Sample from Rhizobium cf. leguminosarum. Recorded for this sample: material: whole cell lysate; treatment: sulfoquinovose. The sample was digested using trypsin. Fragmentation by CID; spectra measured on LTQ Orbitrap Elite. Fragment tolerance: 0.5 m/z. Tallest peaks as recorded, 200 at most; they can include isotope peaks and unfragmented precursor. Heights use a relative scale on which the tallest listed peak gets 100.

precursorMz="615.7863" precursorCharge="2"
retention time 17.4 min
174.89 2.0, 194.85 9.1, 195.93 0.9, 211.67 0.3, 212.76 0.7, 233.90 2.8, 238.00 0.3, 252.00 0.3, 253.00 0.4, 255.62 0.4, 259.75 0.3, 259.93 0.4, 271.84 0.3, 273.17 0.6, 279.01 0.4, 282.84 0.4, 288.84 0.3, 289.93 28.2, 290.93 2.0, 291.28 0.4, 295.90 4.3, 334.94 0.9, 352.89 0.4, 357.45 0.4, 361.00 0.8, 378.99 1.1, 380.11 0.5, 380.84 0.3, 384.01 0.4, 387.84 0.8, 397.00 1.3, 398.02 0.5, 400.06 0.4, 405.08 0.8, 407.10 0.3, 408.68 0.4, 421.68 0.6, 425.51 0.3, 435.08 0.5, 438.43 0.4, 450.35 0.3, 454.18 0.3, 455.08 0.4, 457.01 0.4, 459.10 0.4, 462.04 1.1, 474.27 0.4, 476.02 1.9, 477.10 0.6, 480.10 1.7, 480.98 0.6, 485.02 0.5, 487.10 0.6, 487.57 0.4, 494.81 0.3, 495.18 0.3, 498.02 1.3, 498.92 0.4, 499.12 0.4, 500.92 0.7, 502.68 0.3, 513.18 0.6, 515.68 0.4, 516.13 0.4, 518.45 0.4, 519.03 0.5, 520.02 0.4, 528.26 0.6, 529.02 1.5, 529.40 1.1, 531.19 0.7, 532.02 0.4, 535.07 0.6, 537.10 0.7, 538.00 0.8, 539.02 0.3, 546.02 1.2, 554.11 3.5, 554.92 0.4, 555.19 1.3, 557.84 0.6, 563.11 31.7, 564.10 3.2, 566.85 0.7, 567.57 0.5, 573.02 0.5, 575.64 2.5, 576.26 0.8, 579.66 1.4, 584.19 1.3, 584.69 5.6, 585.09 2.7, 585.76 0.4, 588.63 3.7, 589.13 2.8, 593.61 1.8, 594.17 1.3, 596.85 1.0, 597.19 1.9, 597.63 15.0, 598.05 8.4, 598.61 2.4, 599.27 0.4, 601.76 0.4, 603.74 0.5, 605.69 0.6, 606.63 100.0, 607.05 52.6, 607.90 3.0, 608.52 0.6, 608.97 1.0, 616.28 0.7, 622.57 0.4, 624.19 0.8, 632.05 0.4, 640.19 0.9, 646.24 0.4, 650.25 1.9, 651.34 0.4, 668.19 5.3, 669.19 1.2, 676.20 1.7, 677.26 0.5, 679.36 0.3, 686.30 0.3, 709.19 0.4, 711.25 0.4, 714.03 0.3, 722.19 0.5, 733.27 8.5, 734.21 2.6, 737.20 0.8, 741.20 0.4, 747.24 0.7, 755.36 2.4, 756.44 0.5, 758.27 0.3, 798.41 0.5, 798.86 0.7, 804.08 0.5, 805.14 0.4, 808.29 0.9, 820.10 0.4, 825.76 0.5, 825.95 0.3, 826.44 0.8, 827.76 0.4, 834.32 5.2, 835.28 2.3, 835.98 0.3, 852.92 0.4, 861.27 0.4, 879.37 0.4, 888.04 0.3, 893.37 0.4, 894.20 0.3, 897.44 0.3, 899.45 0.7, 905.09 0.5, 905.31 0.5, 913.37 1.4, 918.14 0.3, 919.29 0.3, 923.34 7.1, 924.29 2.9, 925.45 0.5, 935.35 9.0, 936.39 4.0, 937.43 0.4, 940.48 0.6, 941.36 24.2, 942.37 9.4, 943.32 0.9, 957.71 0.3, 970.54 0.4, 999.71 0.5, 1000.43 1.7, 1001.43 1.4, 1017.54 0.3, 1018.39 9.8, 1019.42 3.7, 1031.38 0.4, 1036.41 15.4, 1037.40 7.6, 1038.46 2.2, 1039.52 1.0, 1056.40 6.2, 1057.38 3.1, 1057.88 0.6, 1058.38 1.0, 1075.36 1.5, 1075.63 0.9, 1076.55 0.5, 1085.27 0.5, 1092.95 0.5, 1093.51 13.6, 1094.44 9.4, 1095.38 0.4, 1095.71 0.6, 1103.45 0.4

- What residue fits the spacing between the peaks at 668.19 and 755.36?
  Gap 87.17: serine (S), residue mass 87.03.

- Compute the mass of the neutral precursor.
  The calculation (m/z − 1.00728) × 2 returns 1229.558 Da.

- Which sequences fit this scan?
    HGTTTGISADDR 0.99

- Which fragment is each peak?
  194.85: b2+, 289.93: y2+, 563.11: y5+, 564.10: y5+ iso1, 606.63: prec-H2O++, 668.19: b7+, 669.19: b7+ iso1, 733.27: y7+, 734.21: y7+ iso1, 755.36: b8+, 756.44: b8+ iso1, 834.32: y8+, 835.28: y8+ iso1, 923.34: b10-H2O+, 924.29: b10-H2O+ iso1, 935.35: y9+, 936.39: y9+ iso1, 941.36: b10+, 942.37: b10+ iso1, 1018.39: y10-H2O+, 1036.41: y10+, 1037.40: y10+ iso1, 1056.40: b11+, 1057.38: b11+ iso1, 1093.51: y11+, 1094.44: y11+ iso1

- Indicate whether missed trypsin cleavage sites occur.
  Zero missed sites.

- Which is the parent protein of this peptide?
  3,4-dihydroxy-2-butanone 4-phosphate synthase (ribB, A0A179BH18, Rhizobium leguminosarum), residues 95 to 106 (shared; other genes: 1).